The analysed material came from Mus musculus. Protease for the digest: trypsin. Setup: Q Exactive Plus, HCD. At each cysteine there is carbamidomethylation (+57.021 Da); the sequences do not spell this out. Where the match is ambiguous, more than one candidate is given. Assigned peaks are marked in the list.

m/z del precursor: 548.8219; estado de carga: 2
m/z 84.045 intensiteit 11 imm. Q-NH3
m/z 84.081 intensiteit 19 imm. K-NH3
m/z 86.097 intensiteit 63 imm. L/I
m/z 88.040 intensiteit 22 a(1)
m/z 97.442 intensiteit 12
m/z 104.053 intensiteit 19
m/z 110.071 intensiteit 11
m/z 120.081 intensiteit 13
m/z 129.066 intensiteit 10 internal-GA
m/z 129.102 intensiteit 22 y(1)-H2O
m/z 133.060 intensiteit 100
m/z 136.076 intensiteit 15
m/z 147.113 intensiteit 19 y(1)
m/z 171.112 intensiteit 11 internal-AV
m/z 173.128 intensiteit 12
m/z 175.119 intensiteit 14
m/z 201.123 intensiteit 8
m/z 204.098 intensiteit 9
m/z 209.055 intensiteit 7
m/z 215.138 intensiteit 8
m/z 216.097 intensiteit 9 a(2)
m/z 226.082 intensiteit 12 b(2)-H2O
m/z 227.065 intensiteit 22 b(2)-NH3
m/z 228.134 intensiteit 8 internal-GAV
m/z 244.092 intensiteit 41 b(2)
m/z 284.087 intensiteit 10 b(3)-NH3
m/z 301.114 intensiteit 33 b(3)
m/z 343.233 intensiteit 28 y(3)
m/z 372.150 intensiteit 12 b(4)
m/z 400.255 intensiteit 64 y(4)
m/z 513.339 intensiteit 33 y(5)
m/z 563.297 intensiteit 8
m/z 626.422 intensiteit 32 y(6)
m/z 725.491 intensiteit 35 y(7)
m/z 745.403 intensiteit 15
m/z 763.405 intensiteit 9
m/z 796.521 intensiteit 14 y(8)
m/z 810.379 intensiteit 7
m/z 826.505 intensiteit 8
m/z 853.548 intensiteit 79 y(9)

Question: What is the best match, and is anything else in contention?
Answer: DQGAVLLGPVK
Probability: 99%